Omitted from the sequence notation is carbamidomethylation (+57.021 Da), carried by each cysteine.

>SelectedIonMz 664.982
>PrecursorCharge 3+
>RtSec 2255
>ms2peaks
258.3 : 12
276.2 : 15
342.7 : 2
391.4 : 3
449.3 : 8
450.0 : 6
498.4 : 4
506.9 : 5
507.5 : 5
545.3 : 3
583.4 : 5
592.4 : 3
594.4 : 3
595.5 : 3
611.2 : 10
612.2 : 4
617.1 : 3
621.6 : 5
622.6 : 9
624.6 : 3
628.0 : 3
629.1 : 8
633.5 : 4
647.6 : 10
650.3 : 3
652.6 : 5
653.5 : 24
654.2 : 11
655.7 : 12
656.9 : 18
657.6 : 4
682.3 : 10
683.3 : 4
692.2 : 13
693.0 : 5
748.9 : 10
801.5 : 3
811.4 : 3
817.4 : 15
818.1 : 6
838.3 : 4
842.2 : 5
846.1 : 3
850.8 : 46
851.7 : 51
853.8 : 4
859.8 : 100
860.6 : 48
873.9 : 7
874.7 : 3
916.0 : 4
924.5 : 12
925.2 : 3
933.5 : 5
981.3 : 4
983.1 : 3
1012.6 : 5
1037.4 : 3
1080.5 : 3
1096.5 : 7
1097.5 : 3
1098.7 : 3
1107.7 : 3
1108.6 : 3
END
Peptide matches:
1) CSIHLAGLEDSQYKDEK (confidence 99%)
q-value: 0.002
Source protein: Protein arginine N-methyltransferase 1 (HMT1, P38074)
Matched peaks: 276.2 -> y2, 449.3 -> y7^2, 506.9 -> y8^2, 592.4 -> b11^2, 611.2 -> b5, 612.2 -> b5 M+1, 682.3 -> y5 or b6, 692.2 -> y12^2, 748.9 -> y13^2, 817.4 -> y14^2, 850.8 -> b15-18^2 or b15-17^2, 859.8 -> b15^2, 1012.6 -> y8, 1096.5 -> b10, 1097.5 -> b10 M+1

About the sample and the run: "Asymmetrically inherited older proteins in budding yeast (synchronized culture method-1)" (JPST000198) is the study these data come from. The sample material stems from Saccharomyces cerevisiae. Experimental condition: material: daughter cells; treatment: alpha-factor synchronization; time: one cell cycle after G1 release; fraction: fraction 6. Digestion of the proteins employed trypsin. The mass spectrometer was LTQ Orbitrap. Fragment masses are of low resolution, good to about 0.5 m/z.